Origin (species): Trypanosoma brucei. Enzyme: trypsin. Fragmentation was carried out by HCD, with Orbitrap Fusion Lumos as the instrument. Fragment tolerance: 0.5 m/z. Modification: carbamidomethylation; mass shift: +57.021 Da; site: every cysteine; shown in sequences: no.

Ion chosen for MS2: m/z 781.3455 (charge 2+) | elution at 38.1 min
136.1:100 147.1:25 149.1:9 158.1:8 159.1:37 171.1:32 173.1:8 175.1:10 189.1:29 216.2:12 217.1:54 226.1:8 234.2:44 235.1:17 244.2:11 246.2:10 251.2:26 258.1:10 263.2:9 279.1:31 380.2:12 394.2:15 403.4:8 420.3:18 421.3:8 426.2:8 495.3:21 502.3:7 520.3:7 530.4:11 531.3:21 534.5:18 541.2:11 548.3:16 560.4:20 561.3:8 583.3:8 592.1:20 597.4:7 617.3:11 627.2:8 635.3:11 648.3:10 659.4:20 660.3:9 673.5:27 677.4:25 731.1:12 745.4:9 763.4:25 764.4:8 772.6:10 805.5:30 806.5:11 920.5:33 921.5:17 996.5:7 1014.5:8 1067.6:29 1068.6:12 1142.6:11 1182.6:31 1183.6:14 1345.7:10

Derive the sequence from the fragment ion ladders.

With a charge of 2+, the precursor at m/z 781.3455 amounts to 1560.676 Da as a neutral molecule.

In the y series, reading runs from the C-terminus and begins at water plus a proton (19.018):
y1 147.1: +128.1 = K/Q
y2 234.2: +87.1 = S
y3 420.3: +186.1 = W
y4 548.3: +128.0 = K/Q
y5 677.4: +129.1 = E
y6 805.5: +128.1 = K/Q
y7 920.5: +115.0 = D
y8 1067.6: +147.1 = F
y9 1182.6: +115.0 = D
y10 1345.7: +163.1 = Y
Last y ion to MH+: 216.0 = a gap, perhaps D + T, or E + S

Reading from the N-terminal end, the b series starts at a proton (1.007):
b2 217.1: +216.1 = a gap, perhaps D + T, or E + S
b3 380.2: +163.1 = Y
b4 495.3: +115.1 = D
b? 1014.5: +519.2 = a gap of unknown composition
b? 1142.6: +128.1 = K/Q
Last b ion to MH+ minus water: 401.1 = a gap of unknown composition

These singly charged ions give only part of the sequence: [216.1]YDFD(K/Q)E(K/Q)WS(K/Q).

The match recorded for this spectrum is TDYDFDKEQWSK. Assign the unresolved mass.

- TD: calculated 216.075, observed 216.1
The whole peptide comes to 1560.673 Da, against 1560.676 measured.

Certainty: near certain, 99%
Fragment matches:
* 136.1 = Imm-Y
* 147.1 = y1+
* 159.1 = Imm-W
* 189.1 = a2+
* 216.2 = y2-H2O+
* 217.1 = b2+
* 234.2 = y2+
* 380.2 = b3+
* 420.3 = y3+
* 495.3 = b4+
* 530.4 = y4-H2O+
* 531.3 = y4-NH3+
* 534.5 = y8++
* 548.3 = y4+
* 592.1 = y9++
* 659.4 = y5-H2O+
* 673.5 = y10++
* 677.4 = y5+
* 731.1 = y11++
* 772.6 = precursor-H2O++
* 805.5 = y6+
* 806.5 = y6+ isotope
* 920.5 = y7+
* 921.5 = y7+ isotope
* 996.5 = b8-H2O+
* 1014.5 = b8+
* 1067.6 = y8+
* 1068.6 = y8+ isotope
* 1142.6 = b9+
* 1182.6 = y9+
* 1183.6 = y9+ isotope
* 1345.7 = y10+